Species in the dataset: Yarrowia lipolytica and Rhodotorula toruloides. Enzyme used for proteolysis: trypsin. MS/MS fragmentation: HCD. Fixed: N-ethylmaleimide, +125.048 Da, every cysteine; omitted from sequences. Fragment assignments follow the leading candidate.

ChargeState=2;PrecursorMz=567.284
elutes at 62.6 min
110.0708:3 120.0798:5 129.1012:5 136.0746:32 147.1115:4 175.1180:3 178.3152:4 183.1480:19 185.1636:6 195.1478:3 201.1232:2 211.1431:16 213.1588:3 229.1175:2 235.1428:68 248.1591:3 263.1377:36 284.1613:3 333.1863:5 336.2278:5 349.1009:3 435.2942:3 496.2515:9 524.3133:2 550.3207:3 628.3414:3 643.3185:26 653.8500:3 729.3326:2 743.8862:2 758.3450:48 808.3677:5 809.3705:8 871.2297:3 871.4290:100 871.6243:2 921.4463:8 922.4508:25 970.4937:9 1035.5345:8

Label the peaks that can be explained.
120.0798 immonium F | 136.0746 immonium Y | 175.1180 y1 | 185.1636 int. VI-CO | 201.1232 int. ID-CO | 213.1588 int. VI | 229.1175 int. ID | 235.1428 a2 | 263.1377 b2 | 333.1863 y3 | 496.2515 y4 | 643.3185 y5 | 758.3450 y6 | 871.4290 y7 | 970.4937 y8

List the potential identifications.
1) YVIDFYTGR [99%]

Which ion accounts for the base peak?
The signal at m/z 871.4290 is annotated y7: the last 7 residues (IDFYTGR), charge 1+.

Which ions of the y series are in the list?
y1, y3, y4, y5, y6, y7 and y8.